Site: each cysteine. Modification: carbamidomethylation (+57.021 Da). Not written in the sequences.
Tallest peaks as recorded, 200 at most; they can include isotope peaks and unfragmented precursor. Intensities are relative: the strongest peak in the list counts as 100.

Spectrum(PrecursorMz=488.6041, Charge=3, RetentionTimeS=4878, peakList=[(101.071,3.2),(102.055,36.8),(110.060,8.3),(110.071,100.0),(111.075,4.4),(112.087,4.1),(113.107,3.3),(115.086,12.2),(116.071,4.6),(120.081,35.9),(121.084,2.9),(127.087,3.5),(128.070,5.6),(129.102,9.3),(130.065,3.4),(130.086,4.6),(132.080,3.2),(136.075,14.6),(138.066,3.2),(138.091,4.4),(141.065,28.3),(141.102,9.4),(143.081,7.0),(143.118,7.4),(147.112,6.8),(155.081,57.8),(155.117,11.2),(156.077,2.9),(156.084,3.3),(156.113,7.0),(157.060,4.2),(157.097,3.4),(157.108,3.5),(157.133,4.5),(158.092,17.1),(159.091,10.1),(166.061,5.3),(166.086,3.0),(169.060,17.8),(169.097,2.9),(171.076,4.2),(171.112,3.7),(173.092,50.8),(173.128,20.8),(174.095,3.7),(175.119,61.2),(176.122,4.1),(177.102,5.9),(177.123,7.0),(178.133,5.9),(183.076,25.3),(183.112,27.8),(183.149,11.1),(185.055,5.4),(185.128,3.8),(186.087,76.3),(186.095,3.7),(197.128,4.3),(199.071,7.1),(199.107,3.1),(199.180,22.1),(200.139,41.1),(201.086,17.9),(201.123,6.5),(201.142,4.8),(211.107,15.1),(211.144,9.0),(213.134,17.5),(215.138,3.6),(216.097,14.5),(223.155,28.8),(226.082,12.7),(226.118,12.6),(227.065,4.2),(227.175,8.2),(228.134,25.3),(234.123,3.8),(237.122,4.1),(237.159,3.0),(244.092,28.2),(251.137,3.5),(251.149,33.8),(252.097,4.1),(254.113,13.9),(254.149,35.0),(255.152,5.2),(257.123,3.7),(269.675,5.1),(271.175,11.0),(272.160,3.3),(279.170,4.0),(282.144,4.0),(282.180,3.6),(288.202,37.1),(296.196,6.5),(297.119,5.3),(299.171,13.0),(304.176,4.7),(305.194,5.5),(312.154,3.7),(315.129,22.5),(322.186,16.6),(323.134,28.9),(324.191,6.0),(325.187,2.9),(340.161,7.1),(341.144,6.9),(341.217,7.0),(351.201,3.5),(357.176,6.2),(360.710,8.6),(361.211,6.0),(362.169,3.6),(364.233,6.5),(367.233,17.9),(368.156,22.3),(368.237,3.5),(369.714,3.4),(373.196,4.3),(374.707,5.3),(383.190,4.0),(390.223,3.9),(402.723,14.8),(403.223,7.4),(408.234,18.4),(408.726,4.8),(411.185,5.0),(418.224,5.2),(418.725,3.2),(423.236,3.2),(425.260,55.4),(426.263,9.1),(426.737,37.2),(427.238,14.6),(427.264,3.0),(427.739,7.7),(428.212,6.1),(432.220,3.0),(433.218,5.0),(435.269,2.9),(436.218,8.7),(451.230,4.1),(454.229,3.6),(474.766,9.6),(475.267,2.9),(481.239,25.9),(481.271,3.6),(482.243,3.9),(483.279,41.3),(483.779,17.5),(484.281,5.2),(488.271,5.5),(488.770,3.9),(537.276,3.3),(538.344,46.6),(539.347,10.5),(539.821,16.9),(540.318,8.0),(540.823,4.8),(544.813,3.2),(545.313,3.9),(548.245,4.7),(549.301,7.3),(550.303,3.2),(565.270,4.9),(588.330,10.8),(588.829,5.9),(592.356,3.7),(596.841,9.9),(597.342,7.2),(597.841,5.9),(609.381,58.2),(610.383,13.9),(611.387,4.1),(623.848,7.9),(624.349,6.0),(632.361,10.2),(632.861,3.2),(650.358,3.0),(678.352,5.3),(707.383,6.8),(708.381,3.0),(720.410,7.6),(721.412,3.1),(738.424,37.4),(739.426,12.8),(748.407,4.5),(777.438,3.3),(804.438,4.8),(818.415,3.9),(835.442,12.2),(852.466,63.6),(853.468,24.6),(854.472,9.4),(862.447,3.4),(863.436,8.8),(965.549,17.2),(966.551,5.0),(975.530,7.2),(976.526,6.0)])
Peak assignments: 175.119 y1, 288.202 y2, 425.260 y3, 213.134 y3^2, 538.344 y4, 269.675 y4^2, 609.381 y5, 305.194 y5^2, 738.424 y6, 369.714 y6^2, 852.466 y7, 426.737 y7^2, 965.549 y8, 483.279 y8^2, 539.821 y9^2, 596.841 y10^2, 632.361 y11^2, 201.086 b2, 157.108 y1-H2O, 158.092 y1-NH3, 271.175 y2-NH3, 408.234 y3-NH3, 592.356 y5-NH3, 720.410 y6-H2O, 360.710 y6-H2O^2, 835.442 y7-NH3, 418.224 y7-NH3^2, 474.766 y8-NH3^2, 588.330 y10-NH3^2, 623.848 y11-NH3^2, 183.076 b2-H2O, 254.113 b3-H2O, 368.156 b4-H2O, 481.239 b5-H2O, 102.055 a1, 173.092 a2, 115.086 int(AA-CO), 143.081 int(AA), 157.133 int(AL-CO), 185.128 int(AL), 186.087 int(AN), 199.180 int(LL-CO), 200.139 int(NL-CO), 216.097 int(NE-CO), 223.155 int(LH-CO), 226.082 int(NE-H2O), 227.175 int(LL), 228.134 int(NL), 244.092 int(NE), 251.149 int(LH), 257.123 int(AAN), 297.119 int(NEA-H2O), 299.171 int(ANL), 315.129 int(NEA), 322.186 int(ALH), 341.217 int(NLL), 357.176 int(LNE), 364.233 int(LHI), 428.212 int(LNEA), 435.269 int(ALHI), 451.230 int(EALH), 110.071 immonium H, 112.087 immonium R-NH3, 111.075 immonium H+i, 174.095 a2+i, 176.122 y1+i, 201.142 int(NL-CO)+i, 361.211 y6-H2O^2+i, 418.725 y7-NH3^2+i, 426.263 y3+i, 427.238 y7^2+i, 427.264 y3+2i, 427.739 y7^2+2i, 475.267 y8-NH3^2+i, 482.243 b5-H2O+i, 483.779 y8^2+i, 484.281 y8^2+2i, 539.347 y4+i, 540.318 y9^2+i, 540.823 y9^2+2i, 588.829 y10-NH3^2+i, 597.342 y10^2+i, 597.841 y10^2+2i, 610.383 y5+i, 611.387 y5+2i, 624.349 y11-NH3^2+i, 632.861 y11^2+i, 721.412 y6-H2O+i, 739.426 y6+i, 853.468 y7+i, 854.472 y7+2i, 966.551 y8+i
Interpretation: EAANLLNEALHIR
Estimated confidence: 0.99
PTMs: none | Chemical formula: C63H106N20O20 | Backbone bonds with an ion: 11 of 12 | Precursor neutral mass: 1462.790 Da | Stretches of unproven order: E1-A2

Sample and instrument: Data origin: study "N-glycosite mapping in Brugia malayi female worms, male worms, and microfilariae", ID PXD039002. The material is from Brugia malayi. Protein cleavage by trypsin. MS/MS on Q Exactive, fragmentation by HCD.